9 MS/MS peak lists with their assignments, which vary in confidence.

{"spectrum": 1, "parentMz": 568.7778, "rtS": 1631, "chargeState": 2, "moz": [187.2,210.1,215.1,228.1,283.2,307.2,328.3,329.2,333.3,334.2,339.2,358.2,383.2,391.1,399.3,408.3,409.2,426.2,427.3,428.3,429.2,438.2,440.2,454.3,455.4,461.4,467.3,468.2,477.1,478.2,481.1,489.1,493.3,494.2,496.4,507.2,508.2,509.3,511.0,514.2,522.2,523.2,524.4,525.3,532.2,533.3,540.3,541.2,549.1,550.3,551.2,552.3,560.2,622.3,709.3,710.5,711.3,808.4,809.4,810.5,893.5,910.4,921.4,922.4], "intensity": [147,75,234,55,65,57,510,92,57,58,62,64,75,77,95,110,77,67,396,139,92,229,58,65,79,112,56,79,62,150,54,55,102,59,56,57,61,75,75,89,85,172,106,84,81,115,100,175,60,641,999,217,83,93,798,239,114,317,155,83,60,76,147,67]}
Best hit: DVLVSEC(+57.02)SAR picked at isotope +1 99%
Identified fragments:
y3 333.3
y4 493.3
y5 622.3
y6 709.3
y7 808.4
y8 921.4
y8 2+ 461.4
b2 215.1
b3 328.3
b4 427.3
b5 514.2
y2-H2O 228.1
b5-H2O 496.4
a2 187.2
a4 399.3
b4 iso1 428.3
y6 iso1 710.5
y7 iso1 809.4
y8 iso1 922.4

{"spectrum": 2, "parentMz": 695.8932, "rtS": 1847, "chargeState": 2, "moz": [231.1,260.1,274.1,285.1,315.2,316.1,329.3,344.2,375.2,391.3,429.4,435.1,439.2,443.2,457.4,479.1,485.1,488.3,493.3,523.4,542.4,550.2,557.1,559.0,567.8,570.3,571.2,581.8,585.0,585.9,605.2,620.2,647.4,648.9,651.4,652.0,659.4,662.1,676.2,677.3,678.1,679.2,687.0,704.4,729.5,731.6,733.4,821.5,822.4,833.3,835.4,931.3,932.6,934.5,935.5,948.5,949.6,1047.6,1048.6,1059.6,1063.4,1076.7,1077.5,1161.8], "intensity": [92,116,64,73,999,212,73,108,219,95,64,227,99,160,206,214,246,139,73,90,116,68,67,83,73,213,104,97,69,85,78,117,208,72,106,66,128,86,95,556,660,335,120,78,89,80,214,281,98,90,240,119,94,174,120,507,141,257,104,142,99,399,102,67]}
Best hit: MVILLC(+47.98)NLKPAK 90%
Identified fragments:
y3 315.2
y4 443.2
y7 821.5
y8 934.5
y9 1047.6
b2 231.1
b3 344.2
b4 457.4
b5 570.3
b7 835.4
b8 948.5
b9 1076.7
b4-H2O 439.2
b6-NH3 704.4
b9-NH3 1059.6
a4 429.4
a5 542.4
parent-H2O 2+ 687.0
b5 iso1 571.2
y7 iso1 822.4
y8 iso1 935.5
b8 iso1 949.6
y9 iso1 1048.6
b9 iso1 1077.5

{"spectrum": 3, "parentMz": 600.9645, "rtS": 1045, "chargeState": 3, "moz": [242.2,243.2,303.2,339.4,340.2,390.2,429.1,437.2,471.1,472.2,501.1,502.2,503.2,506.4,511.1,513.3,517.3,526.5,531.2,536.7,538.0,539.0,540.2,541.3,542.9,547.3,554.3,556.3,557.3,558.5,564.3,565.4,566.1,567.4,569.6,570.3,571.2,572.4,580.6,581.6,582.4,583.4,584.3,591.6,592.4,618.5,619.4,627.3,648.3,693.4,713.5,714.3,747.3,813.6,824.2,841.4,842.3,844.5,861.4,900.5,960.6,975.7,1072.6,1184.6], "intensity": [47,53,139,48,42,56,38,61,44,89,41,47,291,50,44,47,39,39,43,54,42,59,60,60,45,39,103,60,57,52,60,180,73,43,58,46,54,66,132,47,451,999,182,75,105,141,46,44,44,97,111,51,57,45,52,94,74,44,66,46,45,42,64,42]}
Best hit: HGNQYIQVNEPW(+31.99)KR 85% or other 15%
Identified fragments:
y2 303.2
y4 618.5
y5 747.3
y6 861.4
y7 960.6
b4 437.2
b6 713.5
b7 841.4
b10 2+ 592.4
y3-H2O 503.2
b10-H2O 2+ 583.4
y7-NH3 2+ or y7-H2O 2+ 472.2
y4 iso1 619.4
b6 iso1 714.3

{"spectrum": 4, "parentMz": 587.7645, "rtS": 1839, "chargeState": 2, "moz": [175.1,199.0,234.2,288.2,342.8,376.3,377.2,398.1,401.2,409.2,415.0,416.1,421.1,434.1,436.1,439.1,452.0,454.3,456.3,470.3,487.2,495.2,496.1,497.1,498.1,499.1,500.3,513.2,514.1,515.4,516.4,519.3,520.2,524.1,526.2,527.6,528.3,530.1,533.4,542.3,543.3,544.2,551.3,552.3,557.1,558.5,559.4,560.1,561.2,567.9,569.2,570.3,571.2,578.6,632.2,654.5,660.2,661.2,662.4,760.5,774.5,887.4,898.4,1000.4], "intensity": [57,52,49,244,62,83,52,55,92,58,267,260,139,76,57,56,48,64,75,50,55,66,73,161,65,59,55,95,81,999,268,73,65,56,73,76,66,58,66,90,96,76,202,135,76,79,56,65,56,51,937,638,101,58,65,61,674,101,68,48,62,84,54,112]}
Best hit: VC(+47.98)M(+15.99)DFNIIR 80% or other 20%
Identified fragments:
y1 175.1
y2 288.2
y3 401.2
y4 515.4
b3 398.1
b4 513.2
b5 660.2
b6 774.5
b7 887.4
b8 1000.4
y6-NH3 760.5
b4-H2O 495.2
y4 iso1 516.4
b5 iso1 661.2

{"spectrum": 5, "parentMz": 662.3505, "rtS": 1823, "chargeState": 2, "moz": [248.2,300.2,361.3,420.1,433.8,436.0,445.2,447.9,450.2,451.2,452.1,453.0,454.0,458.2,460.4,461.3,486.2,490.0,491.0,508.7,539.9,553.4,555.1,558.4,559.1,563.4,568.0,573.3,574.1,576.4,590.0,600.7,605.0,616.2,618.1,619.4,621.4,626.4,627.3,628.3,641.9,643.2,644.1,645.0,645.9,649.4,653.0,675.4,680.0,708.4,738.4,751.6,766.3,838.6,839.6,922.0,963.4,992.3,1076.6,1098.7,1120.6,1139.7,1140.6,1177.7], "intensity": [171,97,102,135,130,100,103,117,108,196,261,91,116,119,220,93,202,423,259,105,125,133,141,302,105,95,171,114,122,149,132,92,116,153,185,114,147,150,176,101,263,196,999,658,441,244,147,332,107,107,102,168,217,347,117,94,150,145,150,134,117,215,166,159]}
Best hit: LADWYSQVITK 99%
Identified fragments:
y2 248.2
y3 361.3
y4 460.4
y6 675.4
y7 838.6
y9 1139.7
b3 300.2
b4 486.2
b5 649.4
b9 1076.6
b10 1177.7
a4 458.2
a5 621.4
a6 708.4
y4 iso1 461.3
y7 iso1 839.6
y9 iso1 1140.6

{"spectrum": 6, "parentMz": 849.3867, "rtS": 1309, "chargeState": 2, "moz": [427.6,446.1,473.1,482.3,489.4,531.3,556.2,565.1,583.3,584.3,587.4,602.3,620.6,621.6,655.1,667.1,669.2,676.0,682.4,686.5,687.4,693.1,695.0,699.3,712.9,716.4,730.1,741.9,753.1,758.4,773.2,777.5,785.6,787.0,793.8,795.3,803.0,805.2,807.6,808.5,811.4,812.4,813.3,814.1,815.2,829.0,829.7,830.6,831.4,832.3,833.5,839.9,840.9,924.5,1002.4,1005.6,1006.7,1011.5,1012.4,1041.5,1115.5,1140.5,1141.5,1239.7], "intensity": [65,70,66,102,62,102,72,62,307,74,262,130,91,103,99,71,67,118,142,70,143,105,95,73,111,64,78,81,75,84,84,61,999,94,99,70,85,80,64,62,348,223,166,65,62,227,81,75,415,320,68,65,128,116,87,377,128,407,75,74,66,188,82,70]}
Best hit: GPSGC(+57.02)VESLEVTC(+47.98)RR 85% or other 15%
Identified fragments:
y3 482.3
y4 583.3
y5 682.4
y6 811.4
y7 924.5
y8 1011.5
y9 1140.5
y10 1239.7
y10 2+ 620.6
b7 687.4
b11 1115.5
y4 iso1 584.3
y6 iso1 812.4
y8 iso1 1012.4
y9 iso1 1141.5

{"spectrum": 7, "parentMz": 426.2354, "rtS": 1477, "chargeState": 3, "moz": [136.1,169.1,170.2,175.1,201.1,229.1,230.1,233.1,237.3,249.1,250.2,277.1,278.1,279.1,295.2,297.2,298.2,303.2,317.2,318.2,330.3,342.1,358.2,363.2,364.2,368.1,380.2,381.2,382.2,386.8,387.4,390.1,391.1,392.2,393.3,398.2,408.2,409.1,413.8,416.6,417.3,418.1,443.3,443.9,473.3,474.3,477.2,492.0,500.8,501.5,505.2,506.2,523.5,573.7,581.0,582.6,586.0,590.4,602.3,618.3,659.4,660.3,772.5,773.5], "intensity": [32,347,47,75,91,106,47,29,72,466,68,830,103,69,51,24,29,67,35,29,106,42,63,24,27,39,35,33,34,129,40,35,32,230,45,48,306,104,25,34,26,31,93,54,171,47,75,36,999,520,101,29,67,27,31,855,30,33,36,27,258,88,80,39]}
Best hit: LM(+31.99)DLLGEGLKR 90%
Identified fragments:
y1 175.1
y2 303.2
y4 473.3
y5 602.3
y6 659.4
y6 2+ 330.3
y7 772.5
y7 2+ 386.8
y8 2+ 443.3
y9 2+ 500.8
y10 2+ 582.6
b2 277.1
b3 392.2
b4 505.2
b5 618.3
a2 249.1
a3 364.2
b3 iso1 393.3
y4 iso1 474.3
b4 iso1 506.2
y6 iso1 660.3
y7 iso1 773.5

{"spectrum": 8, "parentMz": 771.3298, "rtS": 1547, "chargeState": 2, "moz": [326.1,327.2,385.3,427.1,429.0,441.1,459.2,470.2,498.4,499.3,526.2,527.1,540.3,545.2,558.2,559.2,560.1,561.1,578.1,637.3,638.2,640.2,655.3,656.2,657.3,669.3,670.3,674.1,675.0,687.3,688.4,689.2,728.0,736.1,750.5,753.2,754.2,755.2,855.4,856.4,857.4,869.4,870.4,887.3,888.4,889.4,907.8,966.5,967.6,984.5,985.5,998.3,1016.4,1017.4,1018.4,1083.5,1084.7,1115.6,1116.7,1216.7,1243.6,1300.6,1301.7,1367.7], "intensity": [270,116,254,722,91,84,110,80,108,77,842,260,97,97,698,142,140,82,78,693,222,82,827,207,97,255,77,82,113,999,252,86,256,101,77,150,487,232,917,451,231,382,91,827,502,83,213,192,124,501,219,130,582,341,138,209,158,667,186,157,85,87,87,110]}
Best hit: GPSGC(+57.02)VESLEVTC(+47.98)R 90%
Identified fragments:
y2 326.1
y3 427.1
y4 526.2
y5 655.3
y7 855.4
y8 984.5
y9 1083.5
y10 1243.6
y11 1300.6
b5 459.2
b6 558.2
b7 687.3
b9 887.3
b10 1016.4
b11 1115.6
b12 1216.7
b13 1367.7
y5-H2O 637.3
y6-H2O 750.5
y8-H2O 966.5
b5-H2O 441.1
b6-H2O 540.3
b7-H2O 669.3
b9-H2O 869.4
b10-H2O 998.3
y4 iso1 527.1
b6 iso1 559.2
y5-H2O iso1 638.2
y5 iso1 656.2
b7-H2O iso1 670.3
b7 iso1 688.4
y7 iso1 856.4
b9-H2O iso1 870.4
b9 iso1 888.4
y8-H2O iso1 967.6
y8 iso1 985.5
b10 iso1 1017.4
y9 iso1 1084.7
b11 iso1 1116.7
y11 iso1 1301.7

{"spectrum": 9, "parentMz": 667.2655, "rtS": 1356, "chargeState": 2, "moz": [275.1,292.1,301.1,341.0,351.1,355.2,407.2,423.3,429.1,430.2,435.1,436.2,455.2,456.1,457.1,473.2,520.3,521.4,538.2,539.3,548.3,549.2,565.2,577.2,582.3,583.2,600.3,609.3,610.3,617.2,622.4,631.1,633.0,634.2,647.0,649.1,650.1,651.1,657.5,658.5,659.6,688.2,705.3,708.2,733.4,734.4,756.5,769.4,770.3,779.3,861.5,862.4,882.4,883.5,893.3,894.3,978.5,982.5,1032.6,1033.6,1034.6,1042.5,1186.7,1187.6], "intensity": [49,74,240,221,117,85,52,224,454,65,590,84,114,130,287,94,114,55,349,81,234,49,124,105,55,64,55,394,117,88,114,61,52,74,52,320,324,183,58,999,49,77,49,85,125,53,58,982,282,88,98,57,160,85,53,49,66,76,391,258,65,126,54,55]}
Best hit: QM(+31.99)C(+57.02)IC(+57.02)ADFEK 90%
Identified fragments:
y3 423.3
y4 538.2
y5 609.3
y6 769.4
y7 882.4
y8 1042.5
b2 292.1
b4 565.2
y4-H2O 520.3
b2-NH3 275.1
b3-NH3 435.1
b4-NH3 548.3
b5-NH3 708.2
b6-NH3 779.3
b7-H2O 893.3
parent-H2O 2+ 658.5
b3-NH3 iso1 436.2
y4 iso1 539.3
b4-NH3 iso1 549.2
y5 iso1 610.3
y6 iso1 770.3
y7 iso1 883.5

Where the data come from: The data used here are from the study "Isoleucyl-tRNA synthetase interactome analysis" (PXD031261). The sample comes from Homo sapiens. Experimental condition: strain: HEK293T; material: cells; extract: anti-Flag affinity purification eluate, in-gel tryptic digest. Proteins were digested with trypsin. Mass spectrometer Orbitrap Fusion Lumos, fragmentation CID. The fragment scans are low resolution (about ±0.5 m/z).